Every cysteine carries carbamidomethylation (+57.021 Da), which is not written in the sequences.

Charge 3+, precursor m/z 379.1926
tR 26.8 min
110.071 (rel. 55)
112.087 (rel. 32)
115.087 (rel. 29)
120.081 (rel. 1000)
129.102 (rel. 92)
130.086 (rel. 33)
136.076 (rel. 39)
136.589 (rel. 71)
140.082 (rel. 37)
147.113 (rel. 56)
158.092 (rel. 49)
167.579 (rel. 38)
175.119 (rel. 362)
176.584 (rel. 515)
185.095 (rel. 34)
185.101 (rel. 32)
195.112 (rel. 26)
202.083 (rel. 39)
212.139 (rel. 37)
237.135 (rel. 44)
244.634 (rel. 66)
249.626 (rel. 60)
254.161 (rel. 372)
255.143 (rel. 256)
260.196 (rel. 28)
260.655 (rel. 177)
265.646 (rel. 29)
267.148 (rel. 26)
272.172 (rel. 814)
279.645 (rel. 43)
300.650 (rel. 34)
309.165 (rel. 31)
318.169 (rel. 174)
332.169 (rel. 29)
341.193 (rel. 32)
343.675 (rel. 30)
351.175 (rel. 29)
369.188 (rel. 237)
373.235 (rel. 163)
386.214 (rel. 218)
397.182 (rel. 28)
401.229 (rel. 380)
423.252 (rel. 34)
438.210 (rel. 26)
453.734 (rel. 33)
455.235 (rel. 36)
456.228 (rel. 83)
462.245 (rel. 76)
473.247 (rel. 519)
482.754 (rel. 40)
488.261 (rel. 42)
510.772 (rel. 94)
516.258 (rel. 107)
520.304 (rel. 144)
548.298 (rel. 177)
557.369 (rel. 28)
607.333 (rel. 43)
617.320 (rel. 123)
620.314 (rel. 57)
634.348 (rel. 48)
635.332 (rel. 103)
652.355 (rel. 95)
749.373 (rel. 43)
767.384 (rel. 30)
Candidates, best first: {"DPRFFSNPR": "high, 99%"}
Modifications: none; Elemental formula: C51H74N16O14; Calculated mass: 1134.5570 Da; Precursor error: -0.9 ppm; Intensity explained: 74%; Cleavages seen: 8 of 8; Residues whose order the peaks leave open: none
Explained peaks:
110.071 (rel. 55) [n/a]
112.087 (rel. 32) [immonium R-17]
115.087 (rel. 29) [n/a]
120.081 (rel. 1000) [immonium F]
129.102 (rel. 92) [n/a]
130.086 (rel. 33) [n/a]
136.076 (rel. 39) [n/a]
136.589 (rel. 71) [y2^2+]
140.082 (rel. 37) [n/a]
147.113 (rel. 56) [n/a]
158.092 (rel. 49) [y1-17]
167.579 (rel. 38) [n/a]
175.119 (rel. 362) [y1]
176.584 (rel. 515) [b3-17^2+]
185.095 (rel. 34) [n/a]
185.101 (rel. 32) [n/a]
195.112 (rel. 26) [n/a]
202.083 (rel. 39) [int. SN]
212.139 (rel. 37) [n/a]
237.135 (rel. 44) [n/a]
244.634 (rel. 66) [n/a]
249.626 (rel. 60) [b4-18^2+]
254.161 (rel. 372) [y2-18]
255.143 (rel. 256) [y2-17]
260.196 (rel. 28) [n/a]
260.655 (rel. 177) [n/a]
265.646 (rel. 29) [n/a]
267.148 (rel. 26) [n/a]
272.172 (rel. 814) [y2]
279.645 (rel. 43) [n/a]
300.650 (rel. 34) [n/a]
309.165 (rel. 31) [n/a]
318.169 (rel. 174) [n/a]
332.169 (rel. 29) [b5^2+]
341.193 (rel. 32) [a3]
343.675 (rel. 30) [n/a]
351.175 (rel. 29) [b3-18]
369.188 (rel. 237) [b3]
373.235 (rel. 163) [n/a]
386.214 (rel. 218) [y3]
397.182 (rel. 28) [n/a]
401.229 (rel. 380) [int. PRF]
423.252 (rel. 34) [n/a]
438.210 (rel. 26) [n/a]
453.734 (rel. 33) [y7-17^2+]
455.235 (rel. 36) [y4-18]
456.228 (rel. 83) [n/a]
462.245 (rel. 76) [y7^2+]
473.247 (rel. 519) [y4]
482.754 (rel. 40) [n/a]
488.261 (rel. 42) [a4]
510.772 (rel. 94) [y8^2+]
516.258 (rel. 107) [b4]
520.304 (rel. 144) [n/a]
548.298 (rel. 177) [int. PRFF]
557.369 (rel. 28) [n/a]
607.333 (rel. 43) [n/a]
617.320 (rel. 123) [n/a]
620.314 (rel. 57) [y5]
634.348 (rel. 48) [n/a]
635.332 (rel. 103) [int. PRFFS]
652.355 (rel. 95) [n/a]
749.373 (rel. 43) [y6-18]
767.384 (rel. 30) [y6]

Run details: The sample: run type: standard. MS/MS fragmentation: HCD. Material: synthetic peptides.